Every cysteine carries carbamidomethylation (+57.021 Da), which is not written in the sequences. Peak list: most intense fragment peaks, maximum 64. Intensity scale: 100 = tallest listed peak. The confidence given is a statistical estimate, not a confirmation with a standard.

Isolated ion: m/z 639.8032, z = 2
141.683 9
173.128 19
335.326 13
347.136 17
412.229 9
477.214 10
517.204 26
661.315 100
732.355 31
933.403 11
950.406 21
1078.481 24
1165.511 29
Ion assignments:
* 661.315 = y7
* 732.355 = y8 +A
* 1078.481 = y11 +GAW[Dioxidation]
* 1165.511 = y12 +S
* 933.403 = y9-NH3
* 173.128 = a2
* 347.136 = GAW[Dioxidation] internal
Sequence: ISGAW[Dioxidation]APGGSSEK
Confidence: 0.40
Other candidates: something else [0.60]

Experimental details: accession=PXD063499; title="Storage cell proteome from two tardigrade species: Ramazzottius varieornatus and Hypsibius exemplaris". Species listed for the study: Ramazzottius varieornatus and Hypsibius exemplaris. Digestion: trypsin. For these measurements the instrument was Orbitrap Exploris 480 and fragmentation was done by HCD.